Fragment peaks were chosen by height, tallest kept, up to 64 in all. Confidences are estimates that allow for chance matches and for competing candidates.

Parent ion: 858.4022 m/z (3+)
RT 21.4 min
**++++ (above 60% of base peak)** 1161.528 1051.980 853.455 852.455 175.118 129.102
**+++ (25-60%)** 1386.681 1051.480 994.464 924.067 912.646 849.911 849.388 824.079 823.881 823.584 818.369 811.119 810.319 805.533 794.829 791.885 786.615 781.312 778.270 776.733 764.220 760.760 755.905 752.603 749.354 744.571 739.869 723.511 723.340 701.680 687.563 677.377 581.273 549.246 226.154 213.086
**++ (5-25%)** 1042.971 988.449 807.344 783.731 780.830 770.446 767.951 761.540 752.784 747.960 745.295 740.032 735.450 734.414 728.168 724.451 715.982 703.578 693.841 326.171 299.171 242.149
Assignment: ETLQNSEQEQPKPNTGKDC(+57.02)VDR
Confidence: highly likely
Modified residues: carbamidomethylation on C19
Intensity explained: 25%
Bond coverage: 7 of 21
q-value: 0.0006
From protein: Leucine-rich repeat flightless-interacting protein 1 (Lrrfip1, Q3UZ39)
Residues: 260-281
Observed mass: 2572.185 Da
Identified fragments: 1161.528 is y10; 175.118 is y1; 213.086 is b2-H2O; 1386.681 is y12; 581.273 is y10++; 549.246 is y4; 849.388 is y7; 1051.480 is y18++; 994.464 is y17++; 749.354 is y13-NH3++; 693.841 is y12++; 1042.971 is y18-NH3++; 326.171 is b3-H2O

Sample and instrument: Organism(s): Mus musculus. The sample: material: keratinocytes; genotype: Cre-inducible TurboID-MAP3K1 transgenic. enzyme=trypsin. The instrument in this experiment was Orbitrap Eclipse; ions were fragmented by HCD.